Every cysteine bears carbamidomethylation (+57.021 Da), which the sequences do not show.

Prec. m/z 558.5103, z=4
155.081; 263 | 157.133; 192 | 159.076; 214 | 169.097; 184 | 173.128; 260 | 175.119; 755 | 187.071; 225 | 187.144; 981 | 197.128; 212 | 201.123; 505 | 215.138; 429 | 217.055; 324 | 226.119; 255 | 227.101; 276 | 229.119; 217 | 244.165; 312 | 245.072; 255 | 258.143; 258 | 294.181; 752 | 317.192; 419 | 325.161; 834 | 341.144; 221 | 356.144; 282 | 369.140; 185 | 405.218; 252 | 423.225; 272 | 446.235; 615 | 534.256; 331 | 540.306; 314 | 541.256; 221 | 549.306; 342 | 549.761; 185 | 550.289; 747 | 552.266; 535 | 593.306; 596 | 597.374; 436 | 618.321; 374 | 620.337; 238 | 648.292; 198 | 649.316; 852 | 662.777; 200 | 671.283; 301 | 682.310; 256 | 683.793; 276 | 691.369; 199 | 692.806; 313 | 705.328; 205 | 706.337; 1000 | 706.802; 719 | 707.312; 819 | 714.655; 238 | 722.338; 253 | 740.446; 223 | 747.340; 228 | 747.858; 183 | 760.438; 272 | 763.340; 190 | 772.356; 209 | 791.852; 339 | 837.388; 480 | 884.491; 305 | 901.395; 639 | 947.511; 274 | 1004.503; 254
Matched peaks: 294.181: y2, 423.225: y3, 552.266: y4, 649.316: y5, 325.161: y5++, 706.337: y6, 1004.503: y10, 187.071: b2, 671.283: b12++, 706.802: b13++, 763.340: b14++, 791.852: b15++, 534.256: y4-H2O, 662.777: b12-NH3++, 159.076: a2, 356.144: int(PEE)
Best hit: (+27.99)-ASFNHFDKDHGGALGPEEFK
Conf.: 0.20
Next best: AS(+27.99)FNHFDKDHGGALGPEEFK (prob. 0.15)
The doubt is over which residue is modified.
Measured neutral mass: 2230.012 Da

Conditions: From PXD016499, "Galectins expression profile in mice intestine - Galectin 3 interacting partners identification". In terms of species, the sample is from Mus musculus. Recorded for this sample: strain: C57BL/6; material: jejunum enterocytes. Cleavage enzyme: trypsin. Fragmented by HCD.